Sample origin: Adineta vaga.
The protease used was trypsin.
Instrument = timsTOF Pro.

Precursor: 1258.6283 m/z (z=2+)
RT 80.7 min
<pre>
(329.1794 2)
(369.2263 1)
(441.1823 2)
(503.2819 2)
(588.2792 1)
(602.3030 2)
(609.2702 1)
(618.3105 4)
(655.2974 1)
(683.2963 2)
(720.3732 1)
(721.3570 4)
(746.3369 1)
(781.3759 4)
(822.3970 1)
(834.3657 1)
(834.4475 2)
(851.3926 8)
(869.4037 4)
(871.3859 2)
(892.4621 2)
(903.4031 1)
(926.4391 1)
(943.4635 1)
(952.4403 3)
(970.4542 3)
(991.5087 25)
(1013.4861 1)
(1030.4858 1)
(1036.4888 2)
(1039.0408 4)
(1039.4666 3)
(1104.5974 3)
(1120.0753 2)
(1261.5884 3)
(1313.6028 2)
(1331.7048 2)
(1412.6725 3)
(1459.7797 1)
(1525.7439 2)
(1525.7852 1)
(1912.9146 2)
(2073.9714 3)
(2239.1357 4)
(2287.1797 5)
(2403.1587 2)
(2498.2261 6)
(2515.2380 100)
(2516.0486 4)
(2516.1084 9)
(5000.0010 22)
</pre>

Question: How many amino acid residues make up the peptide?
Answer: A total of 22 residues.

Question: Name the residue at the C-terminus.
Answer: Lysine, written K.

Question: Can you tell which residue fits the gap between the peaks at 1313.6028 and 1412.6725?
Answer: The separation is 99.0697, consistent with valine (V) at residue mass 99.0684.

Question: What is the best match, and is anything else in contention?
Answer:
- NYYLESVTSGAQVIPLYDEQVK: near certain, 99%

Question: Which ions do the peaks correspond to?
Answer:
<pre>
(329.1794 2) ?
(369.2263 1) ?
(441.1823 2) b3
(503.2819 2) y4
(588.2792 1) ?
(602.3030 2) ?
(609.2702 1) ?
(618.3105 4) y5
(655.2974 1) ?
(683.2963 2) b5
(720.3732 1) ?
(721.3570 4) ?
(746.3369 1) int. PLYDEQ
(781.3759 4) y6
(822.3970 1) ?
(834.3657 1) ?
(834.4475 2) ?
(851.3926 8) b7-H2O
(869.4037 4) b7
(871.3859 2) ?
(892.4621 2) ?
(903.4031 1) ?
(926.4391 1) ?
(943.4635 1) ?
(952.4403 3) b8-H2O
(970.4542 3) b8
(991.5087 25) y8
(1013.4861 1) ?
(1030.4858 1) ?
(1036.4888 2) ?
(1039.0408 4) ?
(1039.4666 3) b9-H2O
(1104.5974 3) y9
(1120.0753 2) y20++
(1261.5884 3) ?
(1313.6028 2) b12
(1331.7048 2) y11
(1412.6725 3) b13
(1459.7797 1) y13
(1525.7439 2) b14
(1525.7852 1) ?
(1912.9146 2) ?
(2073.9714 3) ?
(2239.1357 4) y20
(2287.1797 5) ?
(2403.1587 2) ?
(2498.2261 6) ?
(2515.2380 100) ?
(2516.0486 4) ?
(2516.1084 9) ?
(5000.0010 22) ?
</pre>

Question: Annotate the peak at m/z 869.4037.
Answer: m/z 869.4037 is assigned as b7, that is, the first 7 residues (NYYLESV), charge 1+.

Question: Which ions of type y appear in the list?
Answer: y4, y5, y6, y8, y9, y11, y13 and y20.